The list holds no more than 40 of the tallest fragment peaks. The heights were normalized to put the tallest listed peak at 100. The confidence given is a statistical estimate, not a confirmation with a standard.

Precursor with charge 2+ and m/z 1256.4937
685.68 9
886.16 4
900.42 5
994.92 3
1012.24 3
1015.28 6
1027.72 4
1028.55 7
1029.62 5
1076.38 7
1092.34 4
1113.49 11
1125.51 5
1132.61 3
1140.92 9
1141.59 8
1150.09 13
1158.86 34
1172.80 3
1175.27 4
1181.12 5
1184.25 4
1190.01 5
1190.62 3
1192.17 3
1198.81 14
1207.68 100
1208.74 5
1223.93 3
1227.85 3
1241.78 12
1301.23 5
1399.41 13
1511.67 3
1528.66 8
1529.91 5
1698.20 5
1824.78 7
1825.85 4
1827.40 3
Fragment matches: y9+ 1184.25, y11+ 1399.41, y14+ 1827.40, y18++ 1150.09, b6+ 685.68, b9+ 1113.49, b10+ 1241.78, b13+ 1528.66, b15+ 1824.78, y7-H3PO4+ 886.16, y8-H3PO4+ 1015.28, y11-H3PO4+ 1301.23, b13-NH3+ 1511.67, b18-H3PO4++ 1076.38, b19-H3PO4++ or y18-H2O++ 1140.92, parent-H3PO4++ 1207.68, b15+ 13C 1825.85
Top candidate: NVKPFVEWLQSAES[Phospho]ES[Phospho]EEED
ID confidence: 0.90
Alternative assignments: NVKPFVEWLQS[Phospho]AESES[Phospho]EEED (0.05)
PTMs: phosphorylation on S14 and phosphorylation on S16 | Elemental formula: C102H152N24O46P2 | Calculated monoisotopic mass: 2510.9768 Da | Error: -1.6 ppm | Intensity explained: 61% | Bonds covered: 7 of 19 | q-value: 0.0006 | Neutral mass: 2510.973 Da | Residues whose order the peaks leave open: N1-V2, K3-V6, E7-L9, A12-E13, S14-E15, S16-D20

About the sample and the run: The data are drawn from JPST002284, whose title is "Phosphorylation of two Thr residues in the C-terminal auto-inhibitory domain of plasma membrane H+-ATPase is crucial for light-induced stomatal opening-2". Source species: Arabidopsis thaliana. Guard cell protoplasts, TCA precipitation, urea lysis, reduction/alkylation, Lys-C/trypsin digestion, HAMMOC titania phosphopeptide enrichment, nanoLC C18 (80 min gradient), LTQ-Orbitrap DDA. Sample details: material: guard cell protoplasts; extract: phosphopeptide enrichment (HAMMOC titania). Proteolysis was carried out with trypsin. The peptides were measured on LTQ Orbitrap. Low-resolution MS/MS; allow 0.5 m/z on fragment masses.